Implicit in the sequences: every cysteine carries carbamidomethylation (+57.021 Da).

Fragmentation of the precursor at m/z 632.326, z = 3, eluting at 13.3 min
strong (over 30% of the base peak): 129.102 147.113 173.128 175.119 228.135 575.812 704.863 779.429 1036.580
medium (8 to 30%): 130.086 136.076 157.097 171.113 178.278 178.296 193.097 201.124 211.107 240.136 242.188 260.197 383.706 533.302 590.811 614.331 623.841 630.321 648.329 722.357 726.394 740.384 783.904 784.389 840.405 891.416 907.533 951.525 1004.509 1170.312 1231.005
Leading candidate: SLQSALDDNPKHVVSER [very strong]
Chemical formula: C79H131N25O29
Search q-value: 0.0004
Protein's organism: Mus musculus
Observed mass: 1893.956 Da
Identified fragments:
ion	m/z
a2	173.128
y1	175.119
b2	201.124
y9^2+	533.302
y10^2+	590.811
y11^2+	648.329
y12^2+	704.863
y6	726.394
y13^2+	740.384
y14^2+	783.904
y8	951.525

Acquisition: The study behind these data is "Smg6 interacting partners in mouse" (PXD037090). The origin of the sample is Mus musculus. Conditions of this sample: material: chromatoid body from testis; genotype: Smg6 germ-cell conditional knockout (Ngn3-Cre); extract: DDX4 immunoprecipitation (chromatoid body isolation). Digestion: trypsin. Fragmentation was carried out by HCD, with LTQ Orbitrap Elite as the instrument.